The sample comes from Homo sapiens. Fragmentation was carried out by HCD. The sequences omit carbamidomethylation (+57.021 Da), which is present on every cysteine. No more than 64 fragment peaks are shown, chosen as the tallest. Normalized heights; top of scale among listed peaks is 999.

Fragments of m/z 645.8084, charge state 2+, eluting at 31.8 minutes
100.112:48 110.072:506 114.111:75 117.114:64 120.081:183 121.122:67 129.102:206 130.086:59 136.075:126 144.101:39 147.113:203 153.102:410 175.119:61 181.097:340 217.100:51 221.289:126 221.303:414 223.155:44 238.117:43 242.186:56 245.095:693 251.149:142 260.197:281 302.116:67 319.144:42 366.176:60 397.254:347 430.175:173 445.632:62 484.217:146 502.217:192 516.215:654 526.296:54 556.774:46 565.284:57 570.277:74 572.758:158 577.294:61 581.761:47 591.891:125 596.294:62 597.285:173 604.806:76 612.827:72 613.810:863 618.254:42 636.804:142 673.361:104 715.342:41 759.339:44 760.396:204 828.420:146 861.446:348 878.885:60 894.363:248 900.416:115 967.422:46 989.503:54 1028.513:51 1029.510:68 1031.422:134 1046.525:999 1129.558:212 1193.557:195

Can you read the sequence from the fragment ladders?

From precursor m/z 645.8084 and charge 2+, the neutral mass comes to 1289.602 Da.

The y-ion series, read from the C-terminus, with a start of 19.018 (water plus a proton):
y1 147.113: +128.095 = K
y2 260.197: +113.084 = L/I
y3 397.254: +137.057 = H
y4 526.296: +129.042 = E
y5 673.361: +147.065 = F
y6 760.396: +87.035 = S
y7 861.446: +101.050 = T
y8 989.503: +128.057 = Q
y9 1046.525: +57.022 = G
y10 1193.557: +147.032 = M(+15.99)
Last y -> MH+ (whole peptide): 97.05 = P

b ions: N-terminus first, starting mass one proton (1.007):
b2 245.095: +244.088 = a gap (could be D + E, or M(+15.99) + P, in either order)
b3 302.116: +57.021 = G
b4 430.175: +128.059 = Q
b6 618.254: +188.079 = a gap (could be G + M, or S + T, in either order)
b8 894.363: +276.109 = a gap (could be E + F, in either order)
b9 1031.422: +137.059 = H
End of the b ladder to MH+ - H2O: 241.18 = a gap (could be K + L/I, in either order)

We match the spectrum to PM(+15.99)GQTSFEHLK, calculated mass 1289.607 Da. The masses do not tell L from I, so that choice is not read from the ladders.

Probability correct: 99%
Annotation: imm(H) 110.07 | imm(F) 120.08 | y1-H2O 129.10 | y1-NH3 130.09 | y1 147.11 | b2-CH4SO 181.10 | a2 217.10 | internal HL-CO 223.16 | b3-CH4SO 238.12 | y2-H2O 242.19 | b2 245.10 | internal HL 251.15 | y2 260.20 | b3 302.12 | b4-CH4SO 366.18 | y3 397.25 | b4 430.18 | b9^2 516.22 | y4 526.30 | y10-CH4SO^2 565.28 | b10^2 572.76 | y10^2 597.29 | prec-CH4SO^2 613.81 | b6 618.25 | prec-H2O^2 636.80 | y5 673.36 | y6 760.40 | y7 861.45 | b8 894.36 | b9-CH4SO 967.42 | y8 989.50 | y9-H2O 1028.51 | b9 1031.42 | y9 1046.53 | y10-CH4SO 1129.56 | y10 1193.56